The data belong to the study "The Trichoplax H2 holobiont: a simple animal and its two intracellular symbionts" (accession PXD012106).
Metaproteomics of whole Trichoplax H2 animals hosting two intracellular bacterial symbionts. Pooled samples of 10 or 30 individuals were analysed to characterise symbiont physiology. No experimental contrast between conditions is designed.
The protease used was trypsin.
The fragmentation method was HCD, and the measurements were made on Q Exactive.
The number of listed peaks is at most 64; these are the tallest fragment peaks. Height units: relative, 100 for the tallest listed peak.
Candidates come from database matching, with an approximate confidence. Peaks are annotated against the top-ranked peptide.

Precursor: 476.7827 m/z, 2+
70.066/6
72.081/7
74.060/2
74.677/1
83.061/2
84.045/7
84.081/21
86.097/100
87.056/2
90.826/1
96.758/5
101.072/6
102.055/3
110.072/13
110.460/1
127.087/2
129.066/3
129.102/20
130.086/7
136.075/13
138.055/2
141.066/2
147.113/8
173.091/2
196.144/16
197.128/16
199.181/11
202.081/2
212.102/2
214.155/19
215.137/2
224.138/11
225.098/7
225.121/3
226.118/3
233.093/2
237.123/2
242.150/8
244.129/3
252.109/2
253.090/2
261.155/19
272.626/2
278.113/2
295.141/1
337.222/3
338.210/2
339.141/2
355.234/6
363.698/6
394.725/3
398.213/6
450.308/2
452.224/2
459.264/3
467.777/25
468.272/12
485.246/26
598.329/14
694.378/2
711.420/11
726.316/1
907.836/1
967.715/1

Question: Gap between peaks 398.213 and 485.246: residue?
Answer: Observed 87.033, residue mass 87.032, matched to serine (S).

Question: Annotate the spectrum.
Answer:
ion	m/z
y1 +K	147.113
y2 +N	261.155
y3 +H	398.213
y4 +S	485.246
y5 +I	598.329
y6 +L	711.420
b2 +QL	242.150
b3 +L	355.234
y1-H2O	129.102
y1-NH3	130.086
y2-NH3	244.129
b2-H2O	224.138
b2-NH3	225.121
b3-H2O	337.222
b3-NH3	338.210
b4-H2O	450.308
b7-H2O++	394.725
a1	101.072
a2	214.155
prec-H2O++	467.777
prec-NH3++	468.272
int SH	225.098
int HN	252.109
int SHN	339.141
int ISHN	452.224
immonium Q-NH3	84.045
immonium K-NH3	84.081
immonium L/I	86.097
immonium N	87.056
immonium H	110.072

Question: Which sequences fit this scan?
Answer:
1) QLLISHNK - 99%

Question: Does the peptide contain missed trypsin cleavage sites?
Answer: Missed cleavages: none.

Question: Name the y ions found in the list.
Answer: y1, y2, y3, y4, y5 and y6.

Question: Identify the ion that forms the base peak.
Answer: The peak at m/z 86.097 is assigned to immonium L/I, which represents the immonium ion of leucine or isoleucine.